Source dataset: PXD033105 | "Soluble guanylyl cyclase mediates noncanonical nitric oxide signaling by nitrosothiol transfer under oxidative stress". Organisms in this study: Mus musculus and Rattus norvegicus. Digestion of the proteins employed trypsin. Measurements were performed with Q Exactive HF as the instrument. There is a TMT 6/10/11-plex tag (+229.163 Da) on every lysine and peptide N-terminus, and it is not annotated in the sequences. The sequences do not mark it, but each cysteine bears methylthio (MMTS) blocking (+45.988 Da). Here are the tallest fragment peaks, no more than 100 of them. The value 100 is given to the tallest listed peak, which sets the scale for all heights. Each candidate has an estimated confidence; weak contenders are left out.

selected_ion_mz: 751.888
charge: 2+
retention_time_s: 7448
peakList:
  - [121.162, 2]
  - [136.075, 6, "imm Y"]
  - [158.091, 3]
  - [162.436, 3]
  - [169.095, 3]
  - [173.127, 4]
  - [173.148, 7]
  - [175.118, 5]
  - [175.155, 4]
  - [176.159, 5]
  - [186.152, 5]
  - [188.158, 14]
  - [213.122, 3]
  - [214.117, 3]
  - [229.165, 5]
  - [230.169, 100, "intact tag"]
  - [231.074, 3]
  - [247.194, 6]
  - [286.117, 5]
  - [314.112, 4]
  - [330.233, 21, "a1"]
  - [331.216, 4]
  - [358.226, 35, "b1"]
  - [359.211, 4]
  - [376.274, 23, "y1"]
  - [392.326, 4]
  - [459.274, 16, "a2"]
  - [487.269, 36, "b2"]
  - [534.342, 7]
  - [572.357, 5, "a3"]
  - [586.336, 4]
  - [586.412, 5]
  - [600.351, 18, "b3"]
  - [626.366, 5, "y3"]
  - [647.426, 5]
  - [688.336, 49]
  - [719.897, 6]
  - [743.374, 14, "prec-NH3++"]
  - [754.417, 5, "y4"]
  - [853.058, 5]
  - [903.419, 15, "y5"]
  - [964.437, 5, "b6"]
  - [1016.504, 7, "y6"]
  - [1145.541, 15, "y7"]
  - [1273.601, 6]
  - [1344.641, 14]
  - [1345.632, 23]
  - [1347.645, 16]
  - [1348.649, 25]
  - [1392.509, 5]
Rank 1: QEICQSYK (0.99)
Formula: C59[13C]8H109N13[15N]2O19S2 | Calculated mass: 1501.7675 Da | Matched intensity: 55% | Backbone bonds with an ion: 7 of 7 | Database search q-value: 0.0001 | Residues whose order the peaks leave open: none